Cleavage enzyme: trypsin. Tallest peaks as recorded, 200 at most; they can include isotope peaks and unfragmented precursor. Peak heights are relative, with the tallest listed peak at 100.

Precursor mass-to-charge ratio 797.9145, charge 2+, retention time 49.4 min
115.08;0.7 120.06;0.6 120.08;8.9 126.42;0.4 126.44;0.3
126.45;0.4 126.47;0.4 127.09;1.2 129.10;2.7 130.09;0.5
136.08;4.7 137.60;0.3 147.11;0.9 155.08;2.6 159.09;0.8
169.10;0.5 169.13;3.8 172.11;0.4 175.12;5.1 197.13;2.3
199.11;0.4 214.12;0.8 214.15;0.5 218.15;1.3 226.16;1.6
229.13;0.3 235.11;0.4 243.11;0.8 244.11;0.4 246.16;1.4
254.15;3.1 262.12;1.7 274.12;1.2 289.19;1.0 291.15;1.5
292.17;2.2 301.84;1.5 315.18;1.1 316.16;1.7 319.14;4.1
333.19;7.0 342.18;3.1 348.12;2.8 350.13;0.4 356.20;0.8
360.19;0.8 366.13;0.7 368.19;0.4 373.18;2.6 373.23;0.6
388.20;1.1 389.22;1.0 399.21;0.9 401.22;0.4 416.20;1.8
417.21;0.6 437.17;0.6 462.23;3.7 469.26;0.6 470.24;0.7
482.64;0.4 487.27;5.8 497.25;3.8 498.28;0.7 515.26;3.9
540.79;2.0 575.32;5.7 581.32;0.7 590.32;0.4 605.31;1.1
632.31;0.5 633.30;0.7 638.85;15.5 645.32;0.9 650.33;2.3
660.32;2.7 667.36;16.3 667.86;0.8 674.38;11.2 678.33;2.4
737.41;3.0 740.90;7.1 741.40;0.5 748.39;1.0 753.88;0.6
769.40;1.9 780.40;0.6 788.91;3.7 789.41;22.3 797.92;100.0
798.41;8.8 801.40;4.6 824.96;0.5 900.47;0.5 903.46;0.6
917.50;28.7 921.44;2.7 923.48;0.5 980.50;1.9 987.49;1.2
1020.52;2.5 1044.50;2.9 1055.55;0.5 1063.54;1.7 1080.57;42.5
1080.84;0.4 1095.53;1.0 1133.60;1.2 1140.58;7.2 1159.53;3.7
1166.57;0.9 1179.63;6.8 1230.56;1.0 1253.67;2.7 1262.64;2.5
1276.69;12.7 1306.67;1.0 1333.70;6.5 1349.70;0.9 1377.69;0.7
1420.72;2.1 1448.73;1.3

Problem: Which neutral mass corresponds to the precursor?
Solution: Using (m/z − 1.00728) × 2, the mass is 1593.814 Da.

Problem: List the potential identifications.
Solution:
1) GGFGPVYKDVLESAR (99%)

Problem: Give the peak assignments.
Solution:
precursor^2+ 797.92
y9 1080.57
y8 917.50
y7 789.41
y12^2+ 667.36
y11^2+ 638.85
y11 1276.69
y6 674.38
F immonium 120.08
precursor^2+ isotope 798.41
y13^2+ 740.90
y3 333.19
y10 1179.63
y12 1333.70
a6 487.27
y5 575.32
y1 175.12
Y immonium 136.08
b4 319.14
b6 515.26
b6-H2O 497.25
internal-PV-CO 169.13
precursor-H2O^2+ 788.91
y4 462.23
internal-GPV 254.15
b9 921.44
b7-H2O 660.32
internal-GP 155.08
b12 1262.64
b10 1020.52
b7 678.33
a7 650.33
internal-PV 197.13
internal-YK 292.17
b14 1420.72
y9^2+ 540.79
y14^2+ 769.40
b5 416.20
y9-NH3 1063.54
b3 262.12
y3-NH3 316.16
a4 291.15
y2 246.16
b11 1133.60
internal-GP-CO 127.09
y3-H2O 315.18
a5 388.20
b13 1349.70
internal-PVY 360.19
y10-H2O^2+ 581.32
internal-GPVY 417.21
y8-NH3 900.47
y13^2+ isotope 741.40
internal-FGPV 401.22
y10^2+ 590.32
b3-H2O 244.11
y2-NH3 229.13
Likely interfering peptide: DSYADGWGVM[+15.9949]VSHR/2 at m/z 798.35, with b3 366.13, y3 399.21, y4 498.28, y5 645.32, y7 801.40, y8 987.49, y9 1044.50, y10 1159.53